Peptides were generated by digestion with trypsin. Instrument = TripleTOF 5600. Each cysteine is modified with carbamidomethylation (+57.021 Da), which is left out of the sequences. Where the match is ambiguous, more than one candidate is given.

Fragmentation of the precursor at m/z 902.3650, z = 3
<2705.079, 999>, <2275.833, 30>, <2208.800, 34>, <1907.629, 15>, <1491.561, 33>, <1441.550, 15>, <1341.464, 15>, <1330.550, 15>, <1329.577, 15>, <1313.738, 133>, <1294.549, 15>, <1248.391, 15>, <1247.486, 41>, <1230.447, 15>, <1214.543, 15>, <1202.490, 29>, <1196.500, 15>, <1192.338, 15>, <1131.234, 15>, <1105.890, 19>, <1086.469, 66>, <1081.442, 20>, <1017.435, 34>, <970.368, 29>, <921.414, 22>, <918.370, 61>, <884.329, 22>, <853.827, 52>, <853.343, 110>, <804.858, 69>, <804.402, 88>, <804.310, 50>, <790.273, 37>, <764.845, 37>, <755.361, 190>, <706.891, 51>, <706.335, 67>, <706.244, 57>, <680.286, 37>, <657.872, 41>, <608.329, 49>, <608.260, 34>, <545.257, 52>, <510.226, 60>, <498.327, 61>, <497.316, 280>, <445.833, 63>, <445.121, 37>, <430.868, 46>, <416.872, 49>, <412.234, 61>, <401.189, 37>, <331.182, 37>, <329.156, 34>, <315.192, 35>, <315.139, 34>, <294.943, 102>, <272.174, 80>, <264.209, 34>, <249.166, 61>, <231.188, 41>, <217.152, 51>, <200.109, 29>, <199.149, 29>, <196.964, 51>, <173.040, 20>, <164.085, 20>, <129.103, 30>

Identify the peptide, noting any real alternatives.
{"DSVKDDEEVDDEDQDDDEDPKPR": 0.99}

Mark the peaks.
- 272.174: y2
- 497.316: y4
- 249.166: y4++
- 1086.469: y9
- 1214.543: y10
- 1329.577: y11
- 2275.833: y19
- 1202.490: y20++
- 545.257: b5
- 918.370: b8
- 1017.435: b9
- 1247.486: b11
- 1491.561: b13
- 2208.800: b19
- 1196.500: y10-H2O
- 1441.550: y12-NH3
- 1230.447: b11-NH3
- 2705.079: p

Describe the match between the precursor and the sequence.
The deviation from the calculated m/z of 902.3654 is -0.4 ppm.

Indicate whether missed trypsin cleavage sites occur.
The chain stayed uncut after K4, which makes 1.